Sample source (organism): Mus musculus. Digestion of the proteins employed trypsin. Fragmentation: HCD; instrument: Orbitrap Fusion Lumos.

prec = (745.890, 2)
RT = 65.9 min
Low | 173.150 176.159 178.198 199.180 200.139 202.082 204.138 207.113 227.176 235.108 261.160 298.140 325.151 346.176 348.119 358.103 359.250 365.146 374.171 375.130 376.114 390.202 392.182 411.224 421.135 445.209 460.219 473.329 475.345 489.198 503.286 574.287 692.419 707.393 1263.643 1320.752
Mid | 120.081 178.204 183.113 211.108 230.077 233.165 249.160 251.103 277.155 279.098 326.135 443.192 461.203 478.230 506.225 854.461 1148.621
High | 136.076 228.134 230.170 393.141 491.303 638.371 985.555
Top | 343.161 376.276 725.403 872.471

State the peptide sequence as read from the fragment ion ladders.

Precursor m/z 745.890 at 2+ works out to 1489.765 Da neutral mass.

Stepping through the y ions from the C-terminus, beginning from water plus a proton (19.018):
y1 376.276: +357.258 = K(+229.16)
y2 491.303: +115.027 = D
y3 638.371: +147.068 = F
y4 725.403: +87.032 = S
y5 872.471: +147.068 = F
y6 985.555: +113.084 = L/I
y7 1148.621: +163.066 = Y
y8 1263.643: +115.022 = D
Beyond the last y ion, up to the whole peptide (MH+): 227.13 = a gap that fits A + R, or L/I + N, or Q + V (order open)

b series, read from the N-terminus, starting from a proton (1.007):
b2 228.134: +227.127 = a gap that fits A + R, or L/I + N, or Q + V (order open)
b3 343.161: +115.027 = D
b4 506.225: +163.064 = Y

These singly charged ions give only part of the sequence: <227.127>DYLFSFDK(tmt). L stands for leucine or isoleucine, which have the same mass.

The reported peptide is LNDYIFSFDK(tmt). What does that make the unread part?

- LN: calculated 227.127, observed 227.127
Its calculated mass is 1489.766 Da, and the precursor gives 1489.765.

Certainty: very strong, 99%
Identified fragments:
- 120.08: immonium F
- 136.08: immonium Y
- 200.14: a2
- 202.08: internal-ND-CO
- 207.11: internal-FS-CO
- 211.11: b2-NH3
- 228.13: b2
- 230.08: internal-ND
- 230.17: tag ion
- 233.17: internal-IF-CO
- 235.11: internal-FS
- 249.16: internal-YI-CO
- 251.10: internal-DY-CO
- 261.16: internal-IF
- 277.16: internal-YI
- 279.10: internal-DY
- 325.15: b3-H2O
- 326.14: b3-NH3
- 343.16: b3
- 359.25: y1-NH3
- 376.28: y1
- 392.18: internal-DYI
- 393.14: internal-NDY
- 478.23: a4
- 489.20: b4-NH3
- 491.30: y2
- 506.23: b4
- 638.37: y3
- 707.39: y4-H2O
- 725.40: y4
- 854.46: y5-H2O
- 872.47: y5
- 985.56: y6
- 1148.62: y7
- 1263.64: y8